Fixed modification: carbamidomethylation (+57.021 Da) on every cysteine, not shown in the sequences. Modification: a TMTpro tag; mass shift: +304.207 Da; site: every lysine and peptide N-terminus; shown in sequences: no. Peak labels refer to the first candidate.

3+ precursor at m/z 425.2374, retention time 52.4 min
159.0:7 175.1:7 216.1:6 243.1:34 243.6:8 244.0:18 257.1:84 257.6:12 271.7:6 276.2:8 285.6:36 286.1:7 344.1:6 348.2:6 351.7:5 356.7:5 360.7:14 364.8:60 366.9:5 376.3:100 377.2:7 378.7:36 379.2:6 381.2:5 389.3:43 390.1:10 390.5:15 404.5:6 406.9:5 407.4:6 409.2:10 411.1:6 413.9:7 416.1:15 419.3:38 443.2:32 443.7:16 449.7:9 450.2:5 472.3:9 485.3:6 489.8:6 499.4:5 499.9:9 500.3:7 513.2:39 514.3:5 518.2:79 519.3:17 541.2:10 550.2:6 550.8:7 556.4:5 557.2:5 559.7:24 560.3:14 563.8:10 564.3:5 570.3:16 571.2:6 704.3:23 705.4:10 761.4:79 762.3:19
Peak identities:
ion	m/z
b1	376.3
b2^2	257.1
y4	518.2
y6	761.4
y3	389.3
b2	513.2
parent-H2O^3	419.3
b4^2	378.7
b3^2	285.6
b5^2	443.2
y5	704.3
y6 M+1	762.3
y4 M+1	519.3
b3	570.3
y5 M+1	705.4
b7-H2O^2	541.2
b6^2	499.9
y7^2	449.7
y2	276.2
y1	175.1
b1 M+1	377.2
Imm-W	159.0
a2	485.3
b7^2	550.2
a1	348.2
b3 M+1	571.2
b2 M+1	514.3
y6^2	381.2
Proposed sequence: AHGWELTR
Confidence: very strong, 99%
Not ruled out: none in contention
Backbone bonds with an ion: 7 of 7
Protein match: SyrP-like protein (KY5_0490c, A0A291Q1X4)
Position in protein: 152-159
Protein's organism: Streptomyces formicae
Precursor neutral mass: 1272.690 Da
Residues the ladder does not order: none

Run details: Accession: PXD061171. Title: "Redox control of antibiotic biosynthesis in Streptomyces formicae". The analysed material came from Streptomyces formicae. Sample details: material: whole-cell biomass; medium: SFM agar; time: 5 days growth. The peptides come from proteins digested with trypsin. Instrument: Orbitrap Eclipse (fragmentation by CID). Fragment m/z values are accurate only to about 0.5.